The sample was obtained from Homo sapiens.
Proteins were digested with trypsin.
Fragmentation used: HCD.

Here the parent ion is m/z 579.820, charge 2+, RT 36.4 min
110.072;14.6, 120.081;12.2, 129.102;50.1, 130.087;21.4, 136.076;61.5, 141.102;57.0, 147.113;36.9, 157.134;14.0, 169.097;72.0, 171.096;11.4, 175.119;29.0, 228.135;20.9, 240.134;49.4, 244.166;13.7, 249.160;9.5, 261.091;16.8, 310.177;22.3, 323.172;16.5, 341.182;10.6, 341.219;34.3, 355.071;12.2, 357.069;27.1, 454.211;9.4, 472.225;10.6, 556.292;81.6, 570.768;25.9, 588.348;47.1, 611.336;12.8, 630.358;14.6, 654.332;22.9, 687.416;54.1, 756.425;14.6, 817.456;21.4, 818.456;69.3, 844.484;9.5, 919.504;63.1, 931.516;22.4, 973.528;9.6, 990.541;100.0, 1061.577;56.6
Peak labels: [(175.119, "y1"), (588.348, "y5"), (687.416, "y6"), (818.456, "y7"), (919.504, "y8"), (990.541, "y9"), (1061.577, "y10"), (169.097, "b2"), (240.134, "b3"), (341.182, "b4"), (472.225, "b5"), (323.172, "b4-H2O"), (454.211, "b5-H2O"), (654.332, "b7-H2O"), (141.102, "a2")]
Proposed peptides: {"PAATMVTNVVR": "very high"}
Monoisotopic mass: 1157.6227 Da | Matched intensity: 53% | Backbone bonds with an ion: 7 of 10 | Neutral mass: 1157.625 Da